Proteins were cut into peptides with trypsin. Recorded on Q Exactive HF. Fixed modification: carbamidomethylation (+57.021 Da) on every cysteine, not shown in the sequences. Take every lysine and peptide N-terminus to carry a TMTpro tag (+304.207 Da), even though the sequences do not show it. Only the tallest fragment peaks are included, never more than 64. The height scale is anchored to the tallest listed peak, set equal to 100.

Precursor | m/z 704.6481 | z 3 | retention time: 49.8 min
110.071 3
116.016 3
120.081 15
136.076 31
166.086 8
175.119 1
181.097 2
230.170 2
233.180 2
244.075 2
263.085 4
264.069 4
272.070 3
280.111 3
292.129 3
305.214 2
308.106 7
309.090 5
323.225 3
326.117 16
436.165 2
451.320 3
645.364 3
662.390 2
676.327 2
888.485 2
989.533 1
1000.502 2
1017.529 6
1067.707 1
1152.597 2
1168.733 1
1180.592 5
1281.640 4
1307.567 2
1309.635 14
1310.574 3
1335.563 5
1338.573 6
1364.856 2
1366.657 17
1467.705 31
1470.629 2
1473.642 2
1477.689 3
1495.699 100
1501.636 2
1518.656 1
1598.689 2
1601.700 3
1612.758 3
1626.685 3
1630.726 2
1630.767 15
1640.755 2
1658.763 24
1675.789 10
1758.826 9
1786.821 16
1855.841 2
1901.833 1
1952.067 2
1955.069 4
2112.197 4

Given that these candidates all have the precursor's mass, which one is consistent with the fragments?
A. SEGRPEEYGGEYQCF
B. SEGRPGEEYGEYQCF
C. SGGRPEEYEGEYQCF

Answer: C

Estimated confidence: confident
Fragment ions: 1495.699 is b11, 1467.705 is a11, 136.076 is imm(Y), 1658.763 is b12, 1366.657 is b10, 326.117 is y2, 1786.821 is b13, 1630.767 is a12, 120.081 is imm(F), 1309.635 is b9, 1758.826 is a13, 166.086 is y1, 308.106 is y2-H2O, 1017.529 is b7, 1180.592 is b8, 1281.640 is a9, 292.129 is int. YQ, 1477.689 is b11-H2O, 645.364 is b4-NH3, 305.214 is tag ion, 436.165 is y3-H2O, 888.485 is b6, 1152.597 is a8, 662.390 is b4, 1000.502 is b7-NH3, 1640.755 is b12-H2O, 989.533 is a7